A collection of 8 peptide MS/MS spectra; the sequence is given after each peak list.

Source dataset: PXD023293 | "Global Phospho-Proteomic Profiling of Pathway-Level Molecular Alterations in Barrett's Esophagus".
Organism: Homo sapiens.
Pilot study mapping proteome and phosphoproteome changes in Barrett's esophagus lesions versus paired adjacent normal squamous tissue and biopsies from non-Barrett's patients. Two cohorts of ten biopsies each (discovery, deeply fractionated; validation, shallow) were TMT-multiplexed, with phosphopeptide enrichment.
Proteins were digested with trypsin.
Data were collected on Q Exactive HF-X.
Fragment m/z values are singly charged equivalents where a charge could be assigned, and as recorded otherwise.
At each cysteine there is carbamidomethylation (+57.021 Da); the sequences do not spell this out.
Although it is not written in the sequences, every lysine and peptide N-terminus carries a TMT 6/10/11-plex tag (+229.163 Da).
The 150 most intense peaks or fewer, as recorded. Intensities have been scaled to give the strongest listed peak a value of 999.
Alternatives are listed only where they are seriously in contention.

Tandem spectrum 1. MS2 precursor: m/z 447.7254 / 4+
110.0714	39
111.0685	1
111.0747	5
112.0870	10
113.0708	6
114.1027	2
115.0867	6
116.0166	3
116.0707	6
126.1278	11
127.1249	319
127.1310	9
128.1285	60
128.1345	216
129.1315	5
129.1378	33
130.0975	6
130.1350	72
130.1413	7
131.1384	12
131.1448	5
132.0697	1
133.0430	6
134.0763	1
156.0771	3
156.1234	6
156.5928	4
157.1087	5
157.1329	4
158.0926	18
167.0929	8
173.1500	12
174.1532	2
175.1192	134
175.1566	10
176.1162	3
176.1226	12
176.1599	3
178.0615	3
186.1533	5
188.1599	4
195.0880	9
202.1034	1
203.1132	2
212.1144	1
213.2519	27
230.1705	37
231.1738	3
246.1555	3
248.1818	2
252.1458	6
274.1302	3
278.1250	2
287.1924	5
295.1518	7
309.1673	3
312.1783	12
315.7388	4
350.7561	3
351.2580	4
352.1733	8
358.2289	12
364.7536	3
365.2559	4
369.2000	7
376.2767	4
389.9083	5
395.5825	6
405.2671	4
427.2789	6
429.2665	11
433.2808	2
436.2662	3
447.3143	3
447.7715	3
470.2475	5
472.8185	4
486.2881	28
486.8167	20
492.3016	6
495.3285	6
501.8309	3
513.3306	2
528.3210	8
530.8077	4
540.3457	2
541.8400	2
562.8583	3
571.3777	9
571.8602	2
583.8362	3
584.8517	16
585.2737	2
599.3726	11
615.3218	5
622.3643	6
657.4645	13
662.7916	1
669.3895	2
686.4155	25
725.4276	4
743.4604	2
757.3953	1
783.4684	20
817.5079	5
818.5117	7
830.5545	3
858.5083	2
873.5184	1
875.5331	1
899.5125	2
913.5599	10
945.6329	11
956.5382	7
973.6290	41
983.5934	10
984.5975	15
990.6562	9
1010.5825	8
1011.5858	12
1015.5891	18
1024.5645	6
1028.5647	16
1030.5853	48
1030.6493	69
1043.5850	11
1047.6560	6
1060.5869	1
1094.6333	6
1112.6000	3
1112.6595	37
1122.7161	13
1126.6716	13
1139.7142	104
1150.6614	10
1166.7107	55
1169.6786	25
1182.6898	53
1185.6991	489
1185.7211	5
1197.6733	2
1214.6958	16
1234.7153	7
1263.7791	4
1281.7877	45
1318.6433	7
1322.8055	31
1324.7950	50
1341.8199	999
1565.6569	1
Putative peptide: ATQRPPYCDGTHR 90%
Mods: only the fixed ones
Mass error: -0.6 ppm
Organism: Homo sapiens
Order taken from the database: A1-R4, P6-Y7, G10-T11
Peak identities: 110.0714 [H immonium] | 111.0747 [H immonium iso1] | 112.0870 [R-NH3 immonium] | 126.1278 [reporter] | 127.1249 [reporter] | 127.1310 [reporter] | 128.1285 [reporter] | 128.1345 [reporter] | 129.1315 [reporter] | 129.1378 [reporter] | 130.1350 [reporter] | 130.1413 [reporter] | 131.1384 [reporter] | 131.1448 [reporter] | 133.0430 [C(cam) immonium] | 156.5928 [y2++] | 157.1087 [y1-H2O] | 158.0926 [y1-NH3] | 175.1192 [y1] | 176.1226 [y1 iso1] | 230.1705 [whole tag] | 231.1738 [whole tag iso1] | 295.1518 [y2-NH3] | 312.1783 [y2] | 470.2475 [y4] | 585.2737 [y5] | 669.3895 [b4-NH3] | 686.4155 [b4] | 783.4684 [b5] | 1015.5891 [a7] | 1043.5850 [b7] | 1318.6433 [b9]

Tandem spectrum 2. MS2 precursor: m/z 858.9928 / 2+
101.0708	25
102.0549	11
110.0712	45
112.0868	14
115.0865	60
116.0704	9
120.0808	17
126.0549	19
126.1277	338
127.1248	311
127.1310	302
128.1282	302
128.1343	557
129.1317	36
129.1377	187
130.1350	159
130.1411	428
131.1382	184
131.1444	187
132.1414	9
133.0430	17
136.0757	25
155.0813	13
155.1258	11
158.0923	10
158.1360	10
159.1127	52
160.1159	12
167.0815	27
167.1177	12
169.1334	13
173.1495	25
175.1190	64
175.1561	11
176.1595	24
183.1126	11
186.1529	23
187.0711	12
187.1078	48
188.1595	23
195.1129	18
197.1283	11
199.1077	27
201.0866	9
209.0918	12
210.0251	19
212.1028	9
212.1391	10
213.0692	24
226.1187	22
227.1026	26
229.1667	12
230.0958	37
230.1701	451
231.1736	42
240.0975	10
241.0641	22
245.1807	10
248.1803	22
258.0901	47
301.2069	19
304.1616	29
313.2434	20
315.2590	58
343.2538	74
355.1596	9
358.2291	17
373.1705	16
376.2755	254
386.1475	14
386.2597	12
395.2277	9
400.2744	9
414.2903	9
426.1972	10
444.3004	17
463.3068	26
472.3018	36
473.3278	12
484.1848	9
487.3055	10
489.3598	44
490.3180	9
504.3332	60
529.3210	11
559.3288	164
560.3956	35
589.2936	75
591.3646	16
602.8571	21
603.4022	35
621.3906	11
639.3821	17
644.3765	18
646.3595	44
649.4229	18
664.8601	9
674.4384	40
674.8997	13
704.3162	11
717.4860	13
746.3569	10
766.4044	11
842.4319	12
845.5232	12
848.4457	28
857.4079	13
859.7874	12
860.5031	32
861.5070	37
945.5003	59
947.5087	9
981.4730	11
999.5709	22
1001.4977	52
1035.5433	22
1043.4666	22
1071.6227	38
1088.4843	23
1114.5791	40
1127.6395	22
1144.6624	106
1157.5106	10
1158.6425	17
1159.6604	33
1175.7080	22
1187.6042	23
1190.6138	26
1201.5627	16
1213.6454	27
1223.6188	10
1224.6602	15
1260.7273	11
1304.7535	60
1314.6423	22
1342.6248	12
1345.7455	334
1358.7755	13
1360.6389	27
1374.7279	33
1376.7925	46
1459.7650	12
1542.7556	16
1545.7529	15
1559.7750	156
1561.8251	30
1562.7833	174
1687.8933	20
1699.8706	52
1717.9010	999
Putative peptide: ITDSPEEIVQK 99%
Mods: only the fixed ones
Mass error: -0.0 ppm
Organism: Homo sapiens
Order taken from the database: P5-E6
Peak identities: 101.0708 [Q immonium] | 102.0549 [E immonium] | 126.1277 [reporter] | 127.1248 [reporter] | 127.1310 [reporter] | 128.1282 [reporter] | 128.1343 [reporter] | 129.1317 [reporter] | 129.1377 [reporter] | 130.1350 [reporter] | 130.1411 [reporter] | 131.1382 [reporter] | 131.1444 [reporter] | 132.1414 [reporter iso1] | 230.1701 [whole tag] | 231.1736 [whole tag iso1] | 315.2590 [a1] | 343.2538 [b1] | 376.2755 [y1] | 444.3004 [b2] | 487.3055 [y2-NH3] | 504.3332 [y2] | 559.3288 [b3] | 603.4022 [y3] | 646.3595 [b4] | 845.5232 [y5] | 1001.4977 [b7] | 1071.6227 [y7] | 1114.5791 [b8] | 1213.6454 [b9] | 1374.7279 [y10]

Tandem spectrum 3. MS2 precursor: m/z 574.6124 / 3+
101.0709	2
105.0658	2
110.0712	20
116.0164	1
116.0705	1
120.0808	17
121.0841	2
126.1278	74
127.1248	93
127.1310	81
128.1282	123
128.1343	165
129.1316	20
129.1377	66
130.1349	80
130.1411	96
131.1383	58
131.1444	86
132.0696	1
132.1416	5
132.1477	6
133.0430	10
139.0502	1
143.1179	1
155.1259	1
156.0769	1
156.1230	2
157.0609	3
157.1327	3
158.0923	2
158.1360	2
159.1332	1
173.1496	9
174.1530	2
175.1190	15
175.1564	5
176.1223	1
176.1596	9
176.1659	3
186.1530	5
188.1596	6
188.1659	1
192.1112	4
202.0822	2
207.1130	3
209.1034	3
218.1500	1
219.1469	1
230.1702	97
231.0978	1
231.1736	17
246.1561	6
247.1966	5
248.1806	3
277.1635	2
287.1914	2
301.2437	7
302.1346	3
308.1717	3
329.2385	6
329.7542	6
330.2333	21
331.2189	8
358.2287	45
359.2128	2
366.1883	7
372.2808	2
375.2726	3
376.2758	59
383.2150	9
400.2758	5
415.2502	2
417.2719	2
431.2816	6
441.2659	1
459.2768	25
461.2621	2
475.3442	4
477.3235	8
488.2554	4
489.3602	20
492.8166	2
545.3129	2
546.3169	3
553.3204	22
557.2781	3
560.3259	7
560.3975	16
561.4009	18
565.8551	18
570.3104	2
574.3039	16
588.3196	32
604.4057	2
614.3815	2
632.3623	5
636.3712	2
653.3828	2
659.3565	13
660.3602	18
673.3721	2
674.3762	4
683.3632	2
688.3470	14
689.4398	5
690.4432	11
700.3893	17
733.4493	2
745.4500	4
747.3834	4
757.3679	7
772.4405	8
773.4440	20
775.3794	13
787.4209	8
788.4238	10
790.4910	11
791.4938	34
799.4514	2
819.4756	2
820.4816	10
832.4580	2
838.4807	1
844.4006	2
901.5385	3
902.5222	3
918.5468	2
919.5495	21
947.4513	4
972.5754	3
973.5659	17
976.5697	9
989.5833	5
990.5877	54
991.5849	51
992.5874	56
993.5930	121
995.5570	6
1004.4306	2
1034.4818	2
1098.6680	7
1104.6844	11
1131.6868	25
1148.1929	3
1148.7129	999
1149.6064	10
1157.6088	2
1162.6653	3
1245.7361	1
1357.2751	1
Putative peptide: TQDNSCSFGLHAR 90%
Mods: only the fixed ones
Mass error: -0.0 ppm
Organism: Homo sapiens
Order taken from the database: D3-N4, G9-L10
Peak identities: 101.0709 [Q immonium] | 110.0712 [H immonium] | 120.0808 [F immonium] | 121.0841 [F immonium iso1] | 126.1278 [reporter] | 127.1248 [reporter] | 127.1310 [reporter] | 128.1282 [reporter] | 128.1343 [reporter] | 129.1316 [reporter] | 129.1377 [reporter] | 130.1349 [reporter] | 130.1411 [reporter] | 131.1383 [reporter] | 131.1444 [reporter] | 132.1416 [reporter iso1] | 132.1477 [reporter iso1] | 133.0430 [C(cam) immonium] | 158.0923 [y1-NH3] | 175.1190 [y1] | 176.1223 [y1 iso1] | 192.1112 [y3++] | 230.1702 [whole tag] | 231.1736 [whole tag iso1] | 246.1561 [y2] | 277.1635 [y5++] | 331.2189 [b1] | 366.1883 [y3-NH3] | 383.2150 [y3] | 431.2816 [a2] | 441.2659 [b2-H2O] | 459.2768 [b2] | 553.3204 [y5] | 557.2781 [b3-NH3] | 683.3632 [y6-NH3] | 688.3470 [b4] | 700.3893 [y6] | 747.3834 [a5] | 757.3679 [b5-H2O] | 775.3794 [b5] | 787.4209 [y7] | 947.4513 [y8] | 1004.4306 [b7-H2O] | 1034.4818 [y9]

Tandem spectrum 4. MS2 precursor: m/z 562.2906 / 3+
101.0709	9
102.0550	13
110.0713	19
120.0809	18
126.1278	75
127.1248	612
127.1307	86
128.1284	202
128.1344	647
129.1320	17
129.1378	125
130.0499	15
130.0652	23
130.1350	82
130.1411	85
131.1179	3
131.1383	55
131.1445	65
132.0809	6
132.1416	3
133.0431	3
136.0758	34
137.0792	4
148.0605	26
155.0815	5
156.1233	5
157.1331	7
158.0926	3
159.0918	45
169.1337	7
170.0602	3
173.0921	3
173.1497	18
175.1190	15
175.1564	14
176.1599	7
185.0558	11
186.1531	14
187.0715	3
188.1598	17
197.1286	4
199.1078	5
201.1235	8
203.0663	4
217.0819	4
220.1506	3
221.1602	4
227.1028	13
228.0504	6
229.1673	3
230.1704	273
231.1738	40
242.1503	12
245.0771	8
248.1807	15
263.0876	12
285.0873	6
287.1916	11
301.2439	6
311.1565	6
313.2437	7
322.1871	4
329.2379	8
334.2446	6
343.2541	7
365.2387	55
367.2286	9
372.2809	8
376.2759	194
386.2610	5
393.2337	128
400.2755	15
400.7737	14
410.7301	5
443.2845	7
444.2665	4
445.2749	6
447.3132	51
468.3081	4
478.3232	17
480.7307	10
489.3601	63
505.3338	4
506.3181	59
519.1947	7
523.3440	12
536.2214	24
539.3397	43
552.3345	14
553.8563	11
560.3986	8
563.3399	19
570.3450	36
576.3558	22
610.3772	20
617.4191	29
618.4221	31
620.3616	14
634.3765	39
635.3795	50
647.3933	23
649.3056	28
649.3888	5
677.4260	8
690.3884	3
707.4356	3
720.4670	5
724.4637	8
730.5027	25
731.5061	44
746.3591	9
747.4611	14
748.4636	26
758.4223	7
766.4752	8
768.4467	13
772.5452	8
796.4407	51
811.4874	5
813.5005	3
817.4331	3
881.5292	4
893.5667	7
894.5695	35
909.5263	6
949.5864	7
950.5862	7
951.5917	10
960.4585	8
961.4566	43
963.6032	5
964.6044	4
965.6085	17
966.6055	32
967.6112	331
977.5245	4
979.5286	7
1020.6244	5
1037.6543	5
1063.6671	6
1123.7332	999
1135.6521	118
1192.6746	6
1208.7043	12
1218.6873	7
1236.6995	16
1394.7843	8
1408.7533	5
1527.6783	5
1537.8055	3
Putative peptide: VNKYGDTWDE 90%
Mods: only the fixed ones
Mass error: -0.6 ppm
Organism: Homo sapiens
Order taken from the database: K3-Y4
Peak identities: 102.0550 [E immonium] | 126.1278 [reporter] | 127.1248 [reporter] | 127.1307 [reporter] | 128.1284 [reporter] | 128.1344 [reporter] | 129.1320 [reporter] | 129.1378 [reporter] | 130.0499 [y1-H2O] | 130.1350 [reporter] | 130.1411 [reporter] | 131.1383 [reporter] | 131.1445 [reporter] | 132.1416 [reporter iso1] | 136.0758 [Y immonium] | 137.0792 [Y immonium iso1] | 148.0605 [y1] | 159.0918 [W immonium] | 230.1704 [whole tag] | 231.1738 [whole tag iso1] | 245.0771 [y2-H2O] | 263.0876 [y2] | 301.2439 [a1] | 329.2379 [b1] | 443.2845 [b2] | 772.5452 [a3] | 963.6032 [b4] | 964.6044 [b4 iso1] | 1020.6244 [b5] | 1135.6521 [b6] | 1208.7043 [a7] | 1218.6873 [b7-H2O] | 1236.6995 [b7] | 1537.8055 [b9]

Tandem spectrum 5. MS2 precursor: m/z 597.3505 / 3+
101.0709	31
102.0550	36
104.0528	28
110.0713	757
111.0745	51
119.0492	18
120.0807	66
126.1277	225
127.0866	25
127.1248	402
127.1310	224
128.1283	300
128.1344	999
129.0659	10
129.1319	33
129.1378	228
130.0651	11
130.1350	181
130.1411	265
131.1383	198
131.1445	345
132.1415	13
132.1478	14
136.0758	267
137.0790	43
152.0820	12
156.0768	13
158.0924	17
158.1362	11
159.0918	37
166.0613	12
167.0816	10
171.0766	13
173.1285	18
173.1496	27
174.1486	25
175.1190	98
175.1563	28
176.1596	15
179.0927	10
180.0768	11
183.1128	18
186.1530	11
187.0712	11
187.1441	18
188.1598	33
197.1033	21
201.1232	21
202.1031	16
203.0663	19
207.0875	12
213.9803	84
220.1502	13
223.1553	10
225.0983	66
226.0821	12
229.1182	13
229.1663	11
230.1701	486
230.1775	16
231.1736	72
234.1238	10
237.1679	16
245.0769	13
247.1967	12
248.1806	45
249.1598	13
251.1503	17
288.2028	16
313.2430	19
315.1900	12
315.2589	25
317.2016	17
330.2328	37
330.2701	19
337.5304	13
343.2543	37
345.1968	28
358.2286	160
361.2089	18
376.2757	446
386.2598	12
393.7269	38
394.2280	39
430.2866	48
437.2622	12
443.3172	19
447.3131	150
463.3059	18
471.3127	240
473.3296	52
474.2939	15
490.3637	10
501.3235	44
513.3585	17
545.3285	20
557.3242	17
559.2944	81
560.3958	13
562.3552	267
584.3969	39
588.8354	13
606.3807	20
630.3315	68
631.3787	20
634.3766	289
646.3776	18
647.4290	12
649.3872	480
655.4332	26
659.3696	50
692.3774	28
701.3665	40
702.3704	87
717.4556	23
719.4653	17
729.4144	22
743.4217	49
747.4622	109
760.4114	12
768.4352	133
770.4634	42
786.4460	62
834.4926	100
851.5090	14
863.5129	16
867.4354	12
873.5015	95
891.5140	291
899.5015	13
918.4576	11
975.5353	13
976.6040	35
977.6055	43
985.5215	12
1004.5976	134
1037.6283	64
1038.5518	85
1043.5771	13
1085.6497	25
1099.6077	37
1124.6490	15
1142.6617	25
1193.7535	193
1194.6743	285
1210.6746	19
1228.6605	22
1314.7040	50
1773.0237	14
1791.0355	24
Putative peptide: QIYLSGLHSWK 99%
Mods: only the fixed ones
Mass error: +0.2 ppm
Organism: Homo sapiens
Order taken from the database: none
Peak identities: 101.0709 [Q immonium] | 110.0713 [H immonium] | 111.0745 [H immonium iso1] | 126.1277 [reporter] | 127.1248 [reporter] | 127.1310 [reporter] | 128.1283 [reporter] | 128.1344 [reporter] | 129.1319 [reporter] | 129.1378 [reporter] | 130.1350 [reporter] | 130.1411 [reporter] | 131.1383 [reporter] | 131.1445 [reporter] | 132.1415 [reporter iso1] | 132.1478 [reporter iso1] | 136.0758 [Y immonium] | 137.0790 [Y immonium iso1] | 159.0918 [W immonium] | 173.1285 [int LS-CO] | 183.1128 [int LS-H2O] | 197.1033 [int HS-CO] | 201.1232 [int LS] | 207.0875 [int HS-H2O] | 223.1553 [int LH-CO] | 225.0983 [int HS] | 230.1701 [whole tag] | 231.1736 [whole tag iso1] | 251.1503 [int LH] | 330.2328 [a1] | 358.2286 [b1] | 376.2757 [y1] | 393.7269 [y4++] | 394.2280 [y4++ iso1] | 443.3172 [a2] | 471.3127 [b2] | 545.3285 [y2-NH3] | 562.3552 [y2] | 606.3807 [a3] | 631.3787 [y3-H2O] | 634.3766 [b3] | 649.3872 [y3] | 719.4653 [a4] | 747.4622 [b4] | 768.4352 [y4-H2O] | 786.4460 [y4] | 834.4926 [b5] | 863.5129 [a6] | 873.5015 [b6-H2O] | 891.5140 [b6] | 976.6040 [a7] | 977.6055 [a7 iso1] | 1004.5976 [b7] | 1043.5771 [y7] | 1210.6746 [b9-H2O]

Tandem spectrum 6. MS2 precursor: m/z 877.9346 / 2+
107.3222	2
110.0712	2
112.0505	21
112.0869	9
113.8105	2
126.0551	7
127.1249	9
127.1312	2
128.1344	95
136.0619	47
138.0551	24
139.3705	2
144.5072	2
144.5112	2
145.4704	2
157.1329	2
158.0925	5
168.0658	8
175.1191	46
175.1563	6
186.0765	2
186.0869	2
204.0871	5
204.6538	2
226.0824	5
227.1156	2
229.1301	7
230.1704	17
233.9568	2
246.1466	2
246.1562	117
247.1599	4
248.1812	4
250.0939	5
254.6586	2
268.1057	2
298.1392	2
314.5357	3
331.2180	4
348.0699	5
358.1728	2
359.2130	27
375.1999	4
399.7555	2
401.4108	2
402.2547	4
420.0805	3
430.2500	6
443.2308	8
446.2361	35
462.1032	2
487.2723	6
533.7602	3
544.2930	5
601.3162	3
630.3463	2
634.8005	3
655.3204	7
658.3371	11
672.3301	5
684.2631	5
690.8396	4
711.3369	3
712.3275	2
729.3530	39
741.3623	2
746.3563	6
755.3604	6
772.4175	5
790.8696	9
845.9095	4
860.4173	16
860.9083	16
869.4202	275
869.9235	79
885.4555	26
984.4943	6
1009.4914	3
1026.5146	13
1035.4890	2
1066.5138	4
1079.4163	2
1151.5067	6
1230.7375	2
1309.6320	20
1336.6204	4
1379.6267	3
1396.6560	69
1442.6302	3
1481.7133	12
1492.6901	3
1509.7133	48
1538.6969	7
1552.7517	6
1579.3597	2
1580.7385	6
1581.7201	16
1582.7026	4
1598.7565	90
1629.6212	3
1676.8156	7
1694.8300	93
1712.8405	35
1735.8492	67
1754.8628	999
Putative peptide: EAGGGGPDRGPEAEAR 90%
Mods: only the fixed ones
Mass error: +0.0 ppm
Organism: Homo sapiens
Order taken from the database: P7-D8, P11-E12
Peak identities: 112.0869 [R-NH3 immonium] | 127.1249 [reporter] | 127.1312 [reporter] | 128.1344 [reporter] | 158.0925 [y1-NH3] | 175.1191 [y1] | 186.0869 [int AGG] | 229.1301 [y2-NH3] | 230.1704 [whole tag] | 246.1562 [y2] | 247.1599 [y2 iso1] | 298.1392 [int PEA] | 331.2180 [a1] | 358.1728 [y3-NH3] | 359.2130 [b1] | 375.1999 [y3] | 402.2547 [a2] | 430.2500 [b2] | 443.2308 [y8++] | 446.2361 [y4] | 487.2723 [b3] | 533.7602 [b10-NH3++] | 544.2930 [b4] | 601.3162 [b5] | 634.8005 [y13++] | 655.3204 [b12++] | 658.3371 [b6] | 672.3301 [y6] | 690.8396 [b13++] | 711.3369 [y7-H2O] | 712.3275 [y7-NH3] | 729.3530 [y7] | 746.3563 [b14-H2O++] | 755.3604 [b14++] | 869.4202 [prec-NH3++] | 869.9235 [prec-NH3++ iso1] | 885.4555 [y8] | 1009.4914 [b9-NH3] | 1026.5146 [b9] | 1066.5138 [b10-NH3] | 1309.6320 [b12] | 1379.6267 [y15-NH3] | 1396.6560 [y15] | 1481.7133 [a14] | 1492.6901 [b14-NH3] | 1509.7133 [b14] | 1552.7517 [a15] | 1580.7385 [b15] | 1754.8628 [prec]

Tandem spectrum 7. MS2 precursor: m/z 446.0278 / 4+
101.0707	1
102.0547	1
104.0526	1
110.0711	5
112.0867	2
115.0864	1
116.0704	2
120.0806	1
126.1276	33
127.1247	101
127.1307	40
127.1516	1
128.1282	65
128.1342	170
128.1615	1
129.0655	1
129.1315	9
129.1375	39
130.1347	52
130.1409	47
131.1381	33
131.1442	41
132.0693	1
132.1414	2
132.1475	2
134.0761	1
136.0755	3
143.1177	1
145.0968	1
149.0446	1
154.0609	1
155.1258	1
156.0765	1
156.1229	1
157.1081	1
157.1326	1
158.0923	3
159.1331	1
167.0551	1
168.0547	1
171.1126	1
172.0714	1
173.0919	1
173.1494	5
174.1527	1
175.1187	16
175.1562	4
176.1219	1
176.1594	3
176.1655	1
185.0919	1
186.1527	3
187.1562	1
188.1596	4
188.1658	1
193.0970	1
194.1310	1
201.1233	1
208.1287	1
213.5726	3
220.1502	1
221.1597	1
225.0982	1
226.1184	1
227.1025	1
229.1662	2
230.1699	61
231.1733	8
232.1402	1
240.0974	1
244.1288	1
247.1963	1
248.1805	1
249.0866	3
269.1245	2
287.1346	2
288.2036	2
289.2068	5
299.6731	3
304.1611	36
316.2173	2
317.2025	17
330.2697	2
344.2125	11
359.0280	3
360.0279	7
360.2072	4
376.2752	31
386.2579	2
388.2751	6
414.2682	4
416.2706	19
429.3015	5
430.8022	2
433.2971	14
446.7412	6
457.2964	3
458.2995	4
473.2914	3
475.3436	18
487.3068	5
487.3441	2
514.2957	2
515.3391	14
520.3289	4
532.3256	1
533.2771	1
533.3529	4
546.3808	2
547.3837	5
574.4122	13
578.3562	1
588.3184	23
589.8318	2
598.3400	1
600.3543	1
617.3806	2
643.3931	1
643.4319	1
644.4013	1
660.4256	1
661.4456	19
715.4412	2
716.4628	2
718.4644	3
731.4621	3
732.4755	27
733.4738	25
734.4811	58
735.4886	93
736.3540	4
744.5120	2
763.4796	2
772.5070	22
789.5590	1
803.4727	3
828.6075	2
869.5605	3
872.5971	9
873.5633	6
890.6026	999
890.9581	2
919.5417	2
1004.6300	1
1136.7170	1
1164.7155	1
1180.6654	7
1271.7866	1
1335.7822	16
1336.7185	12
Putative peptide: GQKPPPTPSGK 90%
Mods: only the fixed ones
Mass error: +0.3 ppm
Organism: Homo sapiens
Order taken from the database: G1-K3, P5-T7
Peak identities: 101.0707 [Q immonium] | 126.1276 [reporter] | 127.1247 [reporter] | 127.1307 [reporter] | 128.1282 [reporter] | 128.1342 [reporter] | 129.1315 [reporter] | 129.1375 [reporter] | 130.1347 [reporter] | 130.1409 [reporter] | 131.1381 [reporter] | 131.1442 [reporter] | 132.1414 [reporter iso1] | 132.1475 [reporter iso1] | 230.1699 [whole tag] | 231.1733 [whole tag iso1] | 376.2752 [y1] | 416.2706 [y2-NH3] | 433.2971 [y2] | 520.3289 [y3] | 600.3543 [y4-NH3] | 617.3806 [y4] | 744.5120 [a3] | 772.5070 [b3] | 869.5605 [b4] | 1136.7170 [a7] | 1164.7155 [b7]

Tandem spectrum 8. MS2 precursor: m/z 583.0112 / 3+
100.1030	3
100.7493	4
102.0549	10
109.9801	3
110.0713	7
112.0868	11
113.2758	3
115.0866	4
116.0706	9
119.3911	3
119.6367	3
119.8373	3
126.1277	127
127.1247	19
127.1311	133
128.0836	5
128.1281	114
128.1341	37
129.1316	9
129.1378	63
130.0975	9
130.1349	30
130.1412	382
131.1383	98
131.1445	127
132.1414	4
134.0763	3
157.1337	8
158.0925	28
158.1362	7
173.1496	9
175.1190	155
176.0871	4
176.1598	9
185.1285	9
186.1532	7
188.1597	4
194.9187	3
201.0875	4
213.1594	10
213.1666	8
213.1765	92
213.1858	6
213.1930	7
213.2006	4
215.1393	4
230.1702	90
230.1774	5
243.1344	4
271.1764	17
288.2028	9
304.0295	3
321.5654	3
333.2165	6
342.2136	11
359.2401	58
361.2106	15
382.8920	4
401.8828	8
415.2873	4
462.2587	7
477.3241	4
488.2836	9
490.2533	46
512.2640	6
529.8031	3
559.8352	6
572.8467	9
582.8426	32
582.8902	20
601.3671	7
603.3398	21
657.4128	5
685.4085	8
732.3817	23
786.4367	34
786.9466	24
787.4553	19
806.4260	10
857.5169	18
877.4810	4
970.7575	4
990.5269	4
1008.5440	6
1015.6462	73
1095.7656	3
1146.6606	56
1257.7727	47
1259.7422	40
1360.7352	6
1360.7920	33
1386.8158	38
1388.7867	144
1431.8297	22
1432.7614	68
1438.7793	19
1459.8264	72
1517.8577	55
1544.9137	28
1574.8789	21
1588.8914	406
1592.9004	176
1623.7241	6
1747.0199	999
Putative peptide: MELEGKLEALR 99%
Mods: only the fixed ones
Mass error: +0.1 ppm
Organism: Homo sapiens
Order taken from the database: G5-K6
Peak identities: 102.0549 [E immonium] | 112.0868 [R-NH3 immonium] | 126.1277 [reporter] | 127.1247 [reporter] | 127.1311 [reporter] | 128.1281 [reporter] | 128.1341 [reporter] | 129.1316 [reporter] | 129.1378 [reporter] | 130.1349 [reporter] | 130.1412 [reporter] | 131.1383 [reporter] | 131.1445 [reporter] | 132.1414 [reporter iso1] | 158.0925 [y1-NH3] | 175.1190 [y1] | 230.1702 [whole tag] | 271.1764 [y2-NH3] | 288.2028 [y2] | 333.2165 [a1] | 342.2136 [y3-NH3] | 359.2401 [y3] | 361.2106 [b1] | 462.2587 [a2] | 488.2836 [y4] | 490.2533 [b2] | 572.8467 [y8++] | 601.3671 [y5] | 603.3398 [b3] | 657.4128 [int LEGK] | 732.3817 [b4] | 1015.6462 [y7] | 1146.6606 [b6] | 1257.7727 [y9] | 1259.7422 [b7] | 1360.7920 [a8] | 1386.8158 [y10] | 1388.7867 [b8] | 1431.8297 [a9] | 1459.8264 [b9] | 1747.0199 [prec]